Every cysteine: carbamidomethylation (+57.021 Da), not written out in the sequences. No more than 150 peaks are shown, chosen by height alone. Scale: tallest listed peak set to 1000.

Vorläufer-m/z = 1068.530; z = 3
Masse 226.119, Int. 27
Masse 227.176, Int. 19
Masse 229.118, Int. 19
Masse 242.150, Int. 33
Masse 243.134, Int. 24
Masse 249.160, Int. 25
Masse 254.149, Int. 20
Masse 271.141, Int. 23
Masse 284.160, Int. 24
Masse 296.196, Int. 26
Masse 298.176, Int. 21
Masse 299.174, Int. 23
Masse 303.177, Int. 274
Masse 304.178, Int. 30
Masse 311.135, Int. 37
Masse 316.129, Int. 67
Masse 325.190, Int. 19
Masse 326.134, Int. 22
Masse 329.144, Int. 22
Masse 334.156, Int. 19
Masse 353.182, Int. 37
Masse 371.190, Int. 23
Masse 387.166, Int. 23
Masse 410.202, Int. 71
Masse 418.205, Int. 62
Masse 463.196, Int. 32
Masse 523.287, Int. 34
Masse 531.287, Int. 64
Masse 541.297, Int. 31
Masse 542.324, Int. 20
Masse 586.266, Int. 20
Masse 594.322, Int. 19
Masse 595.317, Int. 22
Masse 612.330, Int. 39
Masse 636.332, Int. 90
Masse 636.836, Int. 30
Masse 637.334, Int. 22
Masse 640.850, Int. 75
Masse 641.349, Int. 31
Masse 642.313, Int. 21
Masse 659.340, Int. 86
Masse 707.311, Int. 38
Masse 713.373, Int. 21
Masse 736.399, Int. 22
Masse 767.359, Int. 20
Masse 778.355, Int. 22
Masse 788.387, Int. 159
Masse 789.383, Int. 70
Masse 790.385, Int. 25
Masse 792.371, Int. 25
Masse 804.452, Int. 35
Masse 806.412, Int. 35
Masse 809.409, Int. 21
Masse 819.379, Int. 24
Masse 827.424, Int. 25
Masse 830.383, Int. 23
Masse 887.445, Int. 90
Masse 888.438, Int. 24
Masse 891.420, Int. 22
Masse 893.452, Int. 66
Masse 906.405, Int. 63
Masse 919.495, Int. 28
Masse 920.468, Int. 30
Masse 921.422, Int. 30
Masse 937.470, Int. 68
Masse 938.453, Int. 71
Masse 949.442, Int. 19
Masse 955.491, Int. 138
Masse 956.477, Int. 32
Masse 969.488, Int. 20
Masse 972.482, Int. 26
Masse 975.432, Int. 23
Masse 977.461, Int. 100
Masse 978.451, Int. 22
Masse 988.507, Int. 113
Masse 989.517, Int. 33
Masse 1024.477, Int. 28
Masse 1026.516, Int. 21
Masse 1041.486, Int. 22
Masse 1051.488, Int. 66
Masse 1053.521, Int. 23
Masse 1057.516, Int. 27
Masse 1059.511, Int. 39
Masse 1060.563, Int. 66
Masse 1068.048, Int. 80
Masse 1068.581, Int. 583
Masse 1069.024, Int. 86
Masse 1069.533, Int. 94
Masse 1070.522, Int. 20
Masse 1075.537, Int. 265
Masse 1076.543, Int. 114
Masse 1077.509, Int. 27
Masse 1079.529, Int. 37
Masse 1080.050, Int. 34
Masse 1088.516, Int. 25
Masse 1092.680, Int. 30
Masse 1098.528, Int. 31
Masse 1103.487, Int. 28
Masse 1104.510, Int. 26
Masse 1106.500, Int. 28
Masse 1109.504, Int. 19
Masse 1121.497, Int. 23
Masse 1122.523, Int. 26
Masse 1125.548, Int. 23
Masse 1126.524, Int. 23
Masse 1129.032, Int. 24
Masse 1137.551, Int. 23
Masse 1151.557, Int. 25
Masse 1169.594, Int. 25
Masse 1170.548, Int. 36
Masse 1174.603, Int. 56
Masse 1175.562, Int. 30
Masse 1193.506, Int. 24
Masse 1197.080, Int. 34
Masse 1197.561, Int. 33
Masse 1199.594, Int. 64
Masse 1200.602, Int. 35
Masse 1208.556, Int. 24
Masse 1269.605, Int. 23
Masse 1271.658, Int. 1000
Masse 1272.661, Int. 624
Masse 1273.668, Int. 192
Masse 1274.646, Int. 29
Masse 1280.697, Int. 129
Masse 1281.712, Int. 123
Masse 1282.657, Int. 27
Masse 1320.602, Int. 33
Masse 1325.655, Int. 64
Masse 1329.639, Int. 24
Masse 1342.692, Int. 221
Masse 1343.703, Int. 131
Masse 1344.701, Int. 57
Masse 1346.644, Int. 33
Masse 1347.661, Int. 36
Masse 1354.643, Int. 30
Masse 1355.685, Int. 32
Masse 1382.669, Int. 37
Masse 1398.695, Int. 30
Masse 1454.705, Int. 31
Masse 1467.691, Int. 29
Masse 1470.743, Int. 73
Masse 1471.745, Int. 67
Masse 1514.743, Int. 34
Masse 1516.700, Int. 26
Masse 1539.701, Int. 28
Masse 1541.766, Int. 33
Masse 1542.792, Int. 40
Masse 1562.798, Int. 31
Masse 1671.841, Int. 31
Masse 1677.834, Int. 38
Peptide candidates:
  ELQGLATNQPFFWEAQAPVSTVEQLDQR via the M+1 peak (confidence 75%)
  ELQGLATNQPFFWEAQ(+0.98)APVSTVEQLDQR (confidence 15%)
The extra dalton could be deamidation or an isotope peak.
Organism: Homo sapiens | Measured neutral mass: 3202.568 Da (M+1 peak)
Matched peaks (top candidate):
int. QP	226.119
int. VE	229.118
int. LQ	242.150
b2	243.134
int. AQA	271.141
int. PVS	284.160
y2	303.177
y2 13C	304.178
int. EAQ-H2O	311.135
int. WE	316.129
int. EAQ	329.144
int. FW	334.156
b3-H2O	353.182
b3	371.190
int. WEA	387.166
b4-H2O	410.202
y3	418.205
int. FWE	463.196
b5-H2O	523.287
y4	531.287
b5	541.297
b6-H2O	594.322
b6-NH3	595.317
b6	612.330
y11^2+	636.332
y11^2+ 13C	636.836
y11^2+ 13C2	637.334
y5-NH3	642.313
y5	659.340
b7	713.373
int. PFFWEA	778.355
y6	788.387
b8-H2O	809.409
b8	827.424
y7	887.445
b9-H2O	937.470
b9-NH3	938.453
b9	955.491
y8	988.507
y8 13C	989.517
y9-H2O	1057.516
y9	1075.537
y9 13C	1076.543
y10	1174.603
b11	1199.594
b11 13C	1200.602
y11	1271.658
y11 13C	1272.661
y11 13C2	1273.668
y12-NH3	1325.655
b12-NH3	1329.639
y12	1342.692
y12 13C	1343.703
y12 13C2	1344.701
b12	1346.644
y13	1470.743
y13 13C	1471.745
b13-H2O	1514.743
y14	1541.766

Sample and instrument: Sample origin: Homo sapiens. Experimental condition: strain: OVISE; material: cultured cells; genotype: ARID1A mutant with tet-inducible wild-type ARID1A; treatment: vehicle (DMSO); time: 96 h; medium: RPMI 1640 with 10% fetal calf serum. The peptides result from digestion with trypsin. Acquired with HCD fragmentation.